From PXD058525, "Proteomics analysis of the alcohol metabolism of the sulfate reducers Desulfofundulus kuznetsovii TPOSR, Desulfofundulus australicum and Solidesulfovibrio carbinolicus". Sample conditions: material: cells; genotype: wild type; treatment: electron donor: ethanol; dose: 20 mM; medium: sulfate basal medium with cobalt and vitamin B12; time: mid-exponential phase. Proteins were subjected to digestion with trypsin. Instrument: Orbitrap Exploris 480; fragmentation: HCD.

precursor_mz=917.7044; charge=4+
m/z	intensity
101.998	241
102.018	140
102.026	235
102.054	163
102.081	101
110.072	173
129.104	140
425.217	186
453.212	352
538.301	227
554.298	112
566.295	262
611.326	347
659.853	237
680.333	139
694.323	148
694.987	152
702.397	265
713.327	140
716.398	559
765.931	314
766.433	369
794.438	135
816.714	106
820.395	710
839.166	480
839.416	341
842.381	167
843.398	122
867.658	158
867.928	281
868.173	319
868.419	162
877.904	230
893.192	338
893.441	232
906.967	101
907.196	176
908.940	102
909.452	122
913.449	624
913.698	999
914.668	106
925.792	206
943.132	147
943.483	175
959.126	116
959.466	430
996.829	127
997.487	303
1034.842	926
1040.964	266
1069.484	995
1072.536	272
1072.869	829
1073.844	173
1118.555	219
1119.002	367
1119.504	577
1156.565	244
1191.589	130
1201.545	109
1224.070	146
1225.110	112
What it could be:
* VTDHINLTGRNPLVGPNDDGAGPRFPDMSQAYSR, 90%
Mods: none
Elemental formula: C156H243N49O52S
Precursor mass error: +7.8 ppm
Bond coverage: 16 of 33
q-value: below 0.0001
Neutral mass: 3666.788 Da
Order taken from the database: V1-T2, D3-H4, T8-R10, P16-D18, G20-R24, F25-D27, M28-A31, Y32-R34
Peak annotations:
  110.072 immonium H
  425.217 y3
  453.212 b4
  538.301 a5
  554.298 b10(2+)
  566.295 b5
  611.326 b11(2+)
  659.853 b12(2+)
  680.333 b6
  694.323 y6-17
  713.327 y20(3+)
  716.398 b13(2+)
  765.931 b14(2+)
  766.433 b14(2+) iso1
  794.438 b15(2+)
  820.395 y15(2+)
  842.381 y7
  877.904 y16(2+)
  913.449 parent-17(4+)
  913.698 parent-17(4+) iso1
  959.126 y27(3+)
  996.829 y28(3+)
  1034.842 y29(3+)
  1040.964 y19(2+)
  1069.484 y20(2+)
  1072.536 y30(3+)
  1072.869 y30(3+) iso1
  1119.002 y21(2+)
  1119.504 y21(2+) iso1
  1156.565 y32(3+)
  1201.545 y10
  1224.070 y23(2+)
  1225.110 b24-18(2+)